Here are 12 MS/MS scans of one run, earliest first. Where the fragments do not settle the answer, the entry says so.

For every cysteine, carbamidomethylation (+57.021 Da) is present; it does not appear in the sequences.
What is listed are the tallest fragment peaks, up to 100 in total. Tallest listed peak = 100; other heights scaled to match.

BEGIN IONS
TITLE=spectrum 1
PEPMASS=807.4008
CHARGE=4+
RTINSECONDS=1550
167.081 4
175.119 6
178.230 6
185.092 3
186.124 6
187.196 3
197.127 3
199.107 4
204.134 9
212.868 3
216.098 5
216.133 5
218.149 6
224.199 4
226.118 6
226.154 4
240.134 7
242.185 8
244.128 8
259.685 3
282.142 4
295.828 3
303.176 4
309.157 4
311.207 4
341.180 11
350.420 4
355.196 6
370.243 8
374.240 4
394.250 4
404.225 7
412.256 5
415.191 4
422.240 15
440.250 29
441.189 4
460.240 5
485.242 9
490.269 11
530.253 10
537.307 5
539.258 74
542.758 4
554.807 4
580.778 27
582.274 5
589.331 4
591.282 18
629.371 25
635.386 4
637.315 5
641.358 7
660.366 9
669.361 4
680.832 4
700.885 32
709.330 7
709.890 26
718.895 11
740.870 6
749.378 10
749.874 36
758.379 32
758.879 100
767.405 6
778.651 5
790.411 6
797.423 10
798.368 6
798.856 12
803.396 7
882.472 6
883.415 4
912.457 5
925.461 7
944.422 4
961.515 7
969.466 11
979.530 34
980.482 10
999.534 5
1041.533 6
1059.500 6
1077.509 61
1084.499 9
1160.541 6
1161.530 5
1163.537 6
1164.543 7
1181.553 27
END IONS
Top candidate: LKQS(ph)QAQSKPTTPEKAELPN(deam)GDHAQSGLGK [90%]
Identified fragments: 186.124 = y2-H2O, 204.134 = y2, 242.185 = b2, 370.243 = b3, 374.240 = y4, 485.242 = y10++, 542.758 = y11++, 582.274 = y12-H2O++, 589.331 = y6, 591.282 = y12++, 660.366 = y7, 680.832 = b12-H2O++, 797.423 = y8, 803.396 = y16-NH3++, 912.457 = y9, 969.466 = y10, 1084.499 = y11, 1163.537 = y12-H2O, 1164.543 = y12-NH3, 1181.553 = y12

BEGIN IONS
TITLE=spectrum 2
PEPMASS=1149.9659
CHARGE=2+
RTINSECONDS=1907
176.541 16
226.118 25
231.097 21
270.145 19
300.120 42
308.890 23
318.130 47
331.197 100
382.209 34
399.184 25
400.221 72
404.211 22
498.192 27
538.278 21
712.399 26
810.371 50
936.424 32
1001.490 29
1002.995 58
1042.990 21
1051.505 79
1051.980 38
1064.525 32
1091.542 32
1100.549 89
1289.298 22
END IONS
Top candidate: TESVTSGPLS(ph)PEGS(ph)PSKS(ph)PSK [60%] / TESVTS(ph)GPLSPEGS(ph)PSKS(ph)PSK [10%] / TESVT(ph)SGPLSPEGS(ph)PSKS(ph)PSK [10%]
Too few site-determining ions to place the modification firmly.
Identified fragments for the leading candidate: 231.097 = b2, 300.120 = b3-H2O, 318.130 = b3, 331.197 = y3, 399.184 = b4-H2O, 400.221 = y4-H3PO4, 498.192 = y4, 712.399 = y7-H3PO4, 810.371 = y7, 936.424 = y9-H3PO4

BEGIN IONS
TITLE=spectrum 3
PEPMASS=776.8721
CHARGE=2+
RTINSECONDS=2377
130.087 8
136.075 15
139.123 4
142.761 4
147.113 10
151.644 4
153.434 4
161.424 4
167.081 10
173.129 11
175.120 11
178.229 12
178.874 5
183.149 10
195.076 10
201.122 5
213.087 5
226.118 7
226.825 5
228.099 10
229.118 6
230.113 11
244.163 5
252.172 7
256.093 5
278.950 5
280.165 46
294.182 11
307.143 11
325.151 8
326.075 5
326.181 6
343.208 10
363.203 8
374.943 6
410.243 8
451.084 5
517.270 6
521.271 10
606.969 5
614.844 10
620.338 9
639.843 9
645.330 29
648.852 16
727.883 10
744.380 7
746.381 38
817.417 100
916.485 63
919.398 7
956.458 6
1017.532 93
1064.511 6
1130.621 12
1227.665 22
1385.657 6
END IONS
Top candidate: TGS(ph)PLTVATGASSPAR [98%]
Identified fragments: 173.129 = int. TV-CO, 175.120 = y1, 201.122 = int. TV, 228.099 = b3-H3PO4, 230.113 = int. ATG, 325.151 = b4-H3PO4, 326.075 = b3, 326.181 = y3-NH3, 343.208 = y3, 517.270 = y5, 645.330 = y7, 648.852 = y14-H3PO4++, 727.883 = parent-H3PO4++, 746.381 = y8, 817.417 = y9, 916.485 = y10, 1017.532 = y11, 1130.621 = y12, 1227.665 = y13

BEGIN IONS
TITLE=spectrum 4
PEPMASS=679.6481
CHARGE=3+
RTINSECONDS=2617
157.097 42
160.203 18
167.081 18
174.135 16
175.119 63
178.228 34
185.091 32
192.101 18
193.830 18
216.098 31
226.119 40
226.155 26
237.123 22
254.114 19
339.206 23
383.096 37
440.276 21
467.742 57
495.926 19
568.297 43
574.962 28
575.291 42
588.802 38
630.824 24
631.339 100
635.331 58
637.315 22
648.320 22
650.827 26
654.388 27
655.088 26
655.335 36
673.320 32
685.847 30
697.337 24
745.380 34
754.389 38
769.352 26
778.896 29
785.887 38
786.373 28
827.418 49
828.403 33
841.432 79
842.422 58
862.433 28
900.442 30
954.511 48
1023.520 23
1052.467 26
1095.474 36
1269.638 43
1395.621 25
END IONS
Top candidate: TNS(ph)PSISPSMLSNAEHKR as its M+1 isotope [95%]
Identified fragments: 175.119 = y1, 216.098 = b2, 383.096 = b3, 440.276 = y3, 754.389 = y6, 778.896 = y14++, 827.418 = y15++, 841.432 = y7, 954.511 = y8, 1269.638 = y11

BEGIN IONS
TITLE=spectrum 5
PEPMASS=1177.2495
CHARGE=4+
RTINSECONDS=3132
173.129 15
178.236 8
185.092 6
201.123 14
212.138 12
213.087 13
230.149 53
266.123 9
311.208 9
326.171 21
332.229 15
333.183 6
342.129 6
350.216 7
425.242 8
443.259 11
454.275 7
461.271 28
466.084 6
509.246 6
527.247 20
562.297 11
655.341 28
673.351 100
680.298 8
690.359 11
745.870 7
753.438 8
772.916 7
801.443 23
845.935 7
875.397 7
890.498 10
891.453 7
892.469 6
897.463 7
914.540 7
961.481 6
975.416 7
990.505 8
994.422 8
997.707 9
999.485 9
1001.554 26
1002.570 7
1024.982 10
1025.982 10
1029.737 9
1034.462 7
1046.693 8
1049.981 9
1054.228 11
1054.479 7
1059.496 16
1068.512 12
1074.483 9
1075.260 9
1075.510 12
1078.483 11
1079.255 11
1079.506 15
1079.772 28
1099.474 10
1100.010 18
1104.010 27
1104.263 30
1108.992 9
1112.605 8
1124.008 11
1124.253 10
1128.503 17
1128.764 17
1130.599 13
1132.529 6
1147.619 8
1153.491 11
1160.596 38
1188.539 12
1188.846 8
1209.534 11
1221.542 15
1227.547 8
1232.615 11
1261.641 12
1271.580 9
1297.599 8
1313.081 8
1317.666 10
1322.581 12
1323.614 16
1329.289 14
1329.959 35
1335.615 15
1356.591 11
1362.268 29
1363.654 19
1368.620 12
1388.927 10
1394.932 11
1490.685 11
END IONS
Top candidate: VTKPDLVHQEAVDKEES(ph)YES(ph)S(ph)GEHES(ph)LTMESLKPDEGKK [15%] / VTKPDLVHQEAVDKEES(ph)Y(ph)ES(ph)SGEHES(ph)LTMESLKPDEGKK [10%] / VTKPDLVHQEAVDKEES(ph)Y(ph)ESS(ph)GEHES(ph)LTMESLKPDEGKK [10%] / VTKPDLVHQEAVDKEES(ph)Y(ph)ES(ph)S(ph)GEHESLTMESLKPDEGKK [10%]
Too few site-determining ions to place the modification firmly.
Identified fragments for the leading candidate: 173.129 = a2, 201.123 = b2, 311.208 = b3-H2O, 326.171 = int. PDL, 332.229 = y3, 342.129 = int. PDE, 350.216 = int. LVH, 443.259 = y4-H2O, 461.271 = y4, 527.247 = int. PDEGK, 562.297 = int. PDLVH, 655.341 = y6-H2O, 673.351 = y6, 690.359 = int. PDLVHQ, 753.438 = b7, 772.916 = y14-H3PO4++, 801.443 = y7, 890.498 = b8, 914.540 = y8, 1001.554 = y9, 1112.605 = y10-H2O, 1130.599 = y10, 1147.619 = b10, 1261.641 = y11

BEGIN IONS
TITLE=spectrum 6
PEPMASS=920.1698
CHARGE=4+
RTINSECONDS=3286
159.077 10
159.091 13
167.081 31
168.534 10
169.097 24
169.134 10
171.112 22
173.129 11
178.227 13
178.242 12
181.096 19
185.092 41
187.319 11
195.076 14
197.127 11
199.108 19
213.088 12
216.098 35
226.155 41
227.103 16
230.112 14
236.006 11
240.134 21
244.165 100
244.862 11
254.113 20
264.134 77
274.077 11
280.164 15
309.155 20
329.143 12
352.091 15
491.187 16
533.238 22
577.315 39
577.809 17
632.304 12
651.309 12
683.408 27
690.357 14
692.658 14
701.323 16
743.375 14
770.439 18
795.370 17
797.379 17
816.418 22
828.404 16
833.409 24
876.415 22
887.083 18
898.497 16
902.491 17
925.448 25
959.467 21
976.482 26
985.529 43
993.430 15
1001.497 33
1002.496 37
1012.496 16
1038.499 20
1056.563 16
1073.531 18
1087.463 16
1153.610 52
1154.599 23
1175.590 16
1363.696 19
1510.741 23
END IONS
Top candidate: SPS(ph)PPPDGS(ph)PAATPEIRVNHEPEPASGASPGATIPK as its M+2 isotope [25%] / S(ph)PSPPPDGS(ph)PAATPEIRVNHEPEPASGASPGATIPK as its M+2 isotope [20%] / SPSPPPDGS(ph)PAAT(ph)PEIRVN(deam)HEPEPASGASPGATIPK as its M+1 isotope [15%] / SPS(ph)PPPDGSPAAT(ph)PEIRVNHEPEPASGASPGATIPK as its M+2 isotope [10%]
Identified fragments for the leading candidate: 167.081 = b2-H2O, 185.092 = b2, 216.098 = int. ASG, 226.155 = y2-H2O, 230.112 = int. GAT, 240.134 = int. PAA, 244.165 = y2, 254.113 = b3-H3PO4, 352.091 = b3, 577.315 = y13++, 683.408 = y7, 690.357 = y15++, 770.439 = y8, 898.497 = y10, 985.529 = y11, 1056.563 = y12, 1153.610 = y13

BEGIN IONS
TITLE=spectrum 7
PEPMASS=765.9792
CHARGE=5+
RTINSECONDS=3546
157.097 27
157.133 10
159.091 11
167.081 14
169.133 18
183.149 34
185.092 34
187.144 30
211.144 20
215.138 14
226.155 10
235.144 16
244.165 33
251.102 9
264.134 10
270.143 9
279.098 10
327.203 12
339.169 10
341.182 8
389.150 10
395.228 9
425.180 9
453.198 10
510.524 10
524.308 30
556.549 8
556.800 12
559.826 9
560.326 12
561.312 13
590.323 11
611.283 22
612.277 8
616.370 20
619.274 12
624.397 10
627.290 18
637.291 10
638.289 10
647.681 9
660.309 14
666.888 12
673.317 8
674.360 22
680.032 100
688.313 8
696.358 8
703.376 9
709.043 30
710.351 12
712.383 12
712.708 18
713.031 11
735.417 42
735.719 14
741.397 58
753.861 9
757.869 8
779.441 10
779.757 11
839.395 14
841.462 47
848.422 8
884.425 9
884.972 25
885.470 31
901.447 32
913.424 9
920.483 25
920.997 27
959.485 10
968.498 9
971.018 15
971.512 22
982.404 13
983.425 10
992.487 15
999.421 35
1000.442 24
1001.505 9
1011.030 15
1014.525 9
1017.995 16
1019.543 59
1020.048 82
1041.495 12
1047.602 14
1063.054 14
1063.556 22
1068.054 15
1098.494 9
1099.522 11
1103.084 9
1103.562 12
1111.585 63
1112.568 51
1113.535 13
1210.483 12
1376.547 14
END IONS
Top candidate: IAKT(ph)PSPPEEPSPLPSPTAS(ph)PN(deam)HTLAPASPAPVRPR [40%] / IAKT(ph)PS(ph)PPEEPSPLPSPTASPNHTLAPASPAPVRPR as its M+1 isotope [15%]
Identified fragments for the leading candidate: 157.133 = a2, 524.308 = y10++, 559.826 = y11++, 560.326 = y11++ isotope, 561.312 = y16+++, 616.370 = y12++, 624.397 = y5, 660.309 = b6-H2O, 666.888 = y13++, 735.417 = y14++, 753.861 = b14-H2O++, 841.462 = y16++, 1047.602 = y10

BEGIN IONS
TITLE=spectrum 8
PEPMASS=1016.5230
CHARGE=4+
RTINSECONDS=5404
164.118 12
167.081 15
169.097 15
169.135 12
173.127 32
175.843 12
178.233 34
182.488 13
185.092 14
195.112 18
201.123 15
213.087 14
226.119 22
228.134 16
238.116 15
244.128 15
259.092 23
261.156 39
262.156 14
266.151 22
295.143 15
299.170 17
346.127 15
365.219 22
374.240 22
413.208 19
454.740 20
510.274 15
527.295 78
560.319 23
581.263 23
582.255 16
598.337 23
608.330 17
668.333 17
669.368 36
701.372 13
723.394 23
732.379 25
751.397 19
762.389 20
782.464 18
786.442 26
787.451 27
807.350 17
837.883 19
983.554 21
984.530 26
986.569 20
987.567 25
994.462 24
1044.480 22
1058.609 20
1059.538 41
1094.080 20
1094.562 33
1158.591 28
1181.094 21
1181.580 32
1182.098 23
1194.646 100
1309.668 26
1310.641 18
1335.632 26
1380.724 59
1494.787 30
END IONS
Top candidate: SS(ph)PPRPQPPPPLLGTVSSPSSSPTHLWPSEVIAAPPSAR as its M+1 isotope [60%] / S(ph)SPPRPQPPPPLLGTVSSPSSSPTHLWPSEVIAAPPSAR as its M+1 isotope [30%]
Too few site-determining ions to place the modification firmly.
Identified fragments for the leading candidate: 266.151 = int. APP, 413.208 = y4-NH3, 510.274 = y5-NH3, 527.295 = y5, 598.337 = y6, 669.368 = y7, 732.379 = b7-H3PO4, 782.464 = y8, 1094.080 = y21++, 1181.094 = y23++, 1194.646 = y12, 1309.668 = y26++, 1380.724 = y13

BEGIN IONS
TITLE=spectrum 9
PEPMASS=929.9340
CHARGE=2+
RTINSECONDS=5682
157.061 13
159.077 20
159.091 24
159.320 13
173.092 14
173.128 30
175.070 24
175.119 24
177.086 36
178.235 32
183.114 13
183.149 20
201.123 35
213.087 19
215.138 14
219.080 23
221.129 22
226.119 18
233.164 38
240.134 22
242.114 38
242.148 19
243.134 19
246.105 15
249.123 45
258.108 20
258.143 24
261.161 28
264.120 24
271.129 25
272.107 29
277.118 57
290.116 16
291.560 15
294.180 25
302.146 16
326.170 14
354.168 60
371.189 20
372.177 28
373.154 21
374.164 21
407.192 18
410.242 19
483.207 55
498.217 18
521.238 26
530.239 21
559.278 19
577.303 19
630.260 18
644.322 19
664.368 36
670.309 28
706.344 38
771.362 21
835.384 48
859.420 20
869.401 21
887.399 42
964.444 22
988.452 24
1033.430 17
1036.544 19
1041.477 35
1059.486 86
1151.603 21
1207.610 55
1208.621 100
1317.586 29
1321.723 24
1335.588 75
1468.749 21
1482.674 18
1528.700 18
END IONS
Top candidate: (fo)-ELTEEKETAFEFLSSA [90%]
Identified fragments: 159.077 = y2-H2O, 177.086 = y2, 243.134 = a2, 246.105 = y3-H2O, 264.120 = y3, 271.129 = b2, 354.168 = b3-H2O, 372.177 = b3, 483.207 = b4-H2O, 521.238 = b9-H2O++, 530.239 = b9++, 630.260 = b5, 869.401 = b7-H2O, 887.399 = b7, 988.452 = b8, 1041.477 = b9-H2O, 1059.486 = b9, 1317.586 = b11-H2O, 1335.588 = b11, 1482.674 = b12

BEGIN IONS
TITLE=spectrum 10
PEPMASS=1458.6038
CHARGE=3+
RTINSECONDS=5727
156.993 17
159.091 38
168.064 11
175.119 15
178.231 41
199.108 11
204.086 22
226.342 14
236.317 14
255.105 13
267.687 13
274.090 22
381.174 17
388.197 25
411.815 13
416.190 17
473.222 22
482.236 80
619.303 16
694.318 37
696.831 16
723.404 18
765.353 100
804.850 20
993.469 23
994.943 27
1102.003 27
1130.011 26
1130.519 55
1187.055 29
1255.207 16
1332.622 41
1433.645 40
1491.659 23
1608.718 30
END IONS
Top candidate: ATGWWS(ph)SDDNLDS(ph)DSGFLGGRPPGEPGGPFCLDAPDGSYR as its M+1 isotope [10%] / ATGWWS(ph)SDDNLDSDS(ph)GFLGGRPPGEPGGPFCLDAPDGSYR as its M+1 isotope [10%] / ATGWWSS(ph)DDNLDS(ph)DSGFLGGRPPGEPGGPFCLDAPDGSYR as its M+1 isotope [10%] / ATGWWSS(ph)DDNLDSDS(ph)GFLGGRPPGEPGGPFCLDAPDGSYR as its M+1 isotope [10%]
Too few site-determining ions to place the modification firmly.
Identified fragments for the leading candidate: 159.091 = imm. W, 175.119 = y1, 381.174 = int. PPGE, 388.197 = a4, 416.190 = b4, 482.236 = y4, 694.318 = y6, 765.353 = y7, 804.850 = y15++, 993.469 = y9, 994.943 = y19++, 1130.011 = y22++, 1130.519 = y22++ isotope, 1608.718 = y15

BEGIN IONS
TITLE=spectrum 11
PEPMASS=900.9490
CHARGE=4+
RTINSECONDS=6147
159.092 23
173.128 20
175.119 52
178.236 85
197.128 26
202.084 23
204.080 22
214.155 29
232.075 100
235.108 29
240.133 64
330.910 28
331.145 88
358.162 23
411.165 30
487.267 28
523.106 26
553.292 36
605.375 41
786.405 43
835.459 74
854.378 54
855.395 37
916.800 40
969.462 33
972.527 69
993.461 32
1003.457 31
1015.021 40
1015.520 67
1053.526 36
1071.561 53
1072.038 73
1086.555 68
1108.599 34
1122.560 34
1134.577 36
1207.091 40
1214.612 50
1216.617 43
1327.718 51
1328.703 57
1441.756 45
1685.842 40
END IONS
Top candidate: ACVIHGTDLKDFTSEQ(deam)IDEILQNHTEIVFAR [40%] / ACVIHGTDLKDFTSEQIDEILQN(deam)HTEIVFAR [15%] / ACVIHGTDLKDFTSEQIDEILQ(deam)NHTEIVFAR [10%] / ACVIHGTDLKDFTSEQIDEILQNHTEIVFAR as its M+1 isotope [5%]
Identified fragments for the leading candidate: 175.119 = y1, 204.080 = a2, 232.075 = b2, 331.145 = b3, 358.162 = int. Q(deam)ID, 411.165 = int. HGTD, 605.375 = y5, 835.459 = y7, 854.378 = b8, 972.527 = y8, 1072.038 = y18++, 1086.555 = y9, 1122.560 = y19++, 1214.612 = y10, 1327.718 = y11

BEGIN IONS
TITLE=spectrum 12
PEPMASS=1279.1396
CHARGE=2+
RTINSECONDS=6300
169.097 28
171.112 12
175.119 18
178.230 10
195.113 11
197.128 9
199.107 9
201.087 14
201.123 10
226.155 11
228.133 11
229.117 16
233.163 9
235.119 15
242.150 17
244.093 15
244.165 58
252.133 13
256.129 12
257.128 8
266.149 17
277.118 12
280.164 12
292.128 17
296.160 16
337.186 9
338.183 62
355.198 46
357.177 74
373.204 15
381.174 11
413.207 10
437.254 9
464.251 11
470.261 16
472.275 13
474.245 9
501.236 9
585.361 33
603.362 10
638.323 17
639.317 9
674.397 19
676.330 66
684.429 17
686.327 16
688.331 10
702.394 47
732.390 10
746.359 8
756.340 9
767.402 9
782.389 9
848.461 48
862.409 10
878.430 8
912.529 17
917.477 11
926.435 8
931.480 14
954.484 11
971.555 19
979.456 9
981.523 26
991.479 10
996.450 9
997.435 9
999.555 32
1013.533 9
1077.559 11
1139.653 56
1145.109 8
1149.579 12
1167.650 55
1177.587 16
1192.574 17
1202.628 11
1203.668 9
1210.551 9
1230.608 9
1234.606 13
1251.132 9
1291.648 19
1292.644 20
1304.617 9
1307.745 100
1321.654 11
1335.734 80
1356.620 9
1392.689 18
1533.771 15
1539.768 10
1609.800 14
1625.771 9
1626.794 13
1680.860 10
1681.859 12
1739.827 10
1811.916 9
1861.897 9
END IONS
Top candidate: LDQLFEMADQYQYQ(deam)VVLVEPK [90%] / LDQLFEMADQYQ(deam)YQVVLVEPK [5%]
Too few site-determining ions to place the modification firmly.
Identified fragments for the leading candidate: 201.123 = a2, 226.155 = y2-H2O, 229.117 = b2, 244.165 = y2, 355.198 = y3-H2O, 357.177 = b3, 373.204 = y3, 470.261 = b4, 472.275 = y4, 585.361 = y5, 684.429 = y6, 746.359 = b6, 912.529 = y8, 1203.668 = y10, 1609.800 = y13, 1680.860 = y14, 1681.859 = y14 isotope, 1811.916 = y15

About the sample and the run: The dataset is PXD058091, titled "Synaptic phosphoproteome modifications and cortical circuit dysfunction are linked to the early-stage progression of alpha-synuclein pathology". Sample origin: Mus musculus. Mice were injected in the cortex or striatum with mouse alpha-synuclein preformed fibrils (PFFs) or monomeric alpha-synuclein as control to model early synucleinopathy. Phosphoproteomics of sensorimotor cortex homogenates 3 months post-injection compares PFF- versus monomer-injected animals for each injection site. Recorded for this sample: strain: C57; material: sensorimotor cortex homogenate; treatment: alpha-synuclein preformed fibrils; time: 3 months post-injection; extract: phosphopeptide enrichment (PolyMAC). The digesting enzyme was trypsin. Fragmentation by HCD; spectra measured on Orbitrap Fusion Lumos.